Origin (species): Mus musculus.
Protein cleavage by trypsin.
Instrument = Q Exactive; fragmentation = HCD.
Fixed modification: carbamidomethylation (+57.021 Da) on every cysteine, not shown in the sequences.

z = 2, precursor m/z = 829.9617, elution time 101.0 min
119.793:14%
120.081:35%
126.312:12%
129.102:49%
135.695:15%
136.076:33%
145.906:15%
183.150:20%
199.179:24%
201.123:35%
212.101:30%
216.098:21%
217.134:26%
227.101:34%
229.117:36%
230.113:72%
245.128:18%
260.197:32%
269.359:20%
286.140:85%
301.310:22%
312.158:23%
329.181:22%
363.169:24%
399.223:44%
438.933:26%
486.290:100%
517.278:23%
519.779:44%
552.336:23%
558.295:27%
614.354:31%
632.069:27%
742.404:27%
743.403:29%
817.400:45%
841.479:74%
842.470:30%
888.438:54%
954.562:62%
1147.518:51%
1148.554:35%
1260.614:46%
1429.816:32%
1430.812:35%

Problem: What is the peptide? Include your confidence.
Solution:
1. TQSFQLIVQGAPELK 99%

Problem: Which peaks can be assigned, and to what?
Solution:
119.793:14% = ?
120.081:35% = F immonium
126.312:12% = ?
129.102:49% = y1-H2O
135.695:15% = ?
136.076:33% = ?
145.906:15% = ?
183.150:20% = ?
199.179:24% = ?
201.123:35% = ?
212.101:30% = b2-H2O
216.098:21% = ?
217.134:26% = ?
227.101:34% = ?
229.117:36% = ?
230.113:72% = b2
245.128:18% = ?
260.197:32% = y2
269.359:20% = ?
286.140:85% = ?
301.310:22% = ?
312.158:23% = ?
329.181:22% = ?
363.169:24% = internal QSF
399.223:44% = ?
438.933:26% = ?
486.290:100% = y4
517.278:23% = ?
519.779:44% = ?
552.336:23% = ?
558.295:27% = ?
614.354:31% = y6
632.069:27% = ?
742.404:27% = y7
743.403:29% = ?
817.400:45% = ?
841.479:74% = y8
842.470:30% = ?
888.438:54% = ?
954.562:62% = y9
1147.518:51% = ?
1148.554:35% = ?
1260.614:46% = ?
1429.816:32% = y13
1430.812:35% = y13 isotope

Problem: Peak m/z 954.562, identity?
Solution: Ion y9 is the peak at m/z 954.562: the last 9 residues (IVQGAPELK), charge 1+.

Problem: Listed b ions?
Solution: b2.

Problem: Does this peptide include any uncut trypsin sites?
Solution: None were missed.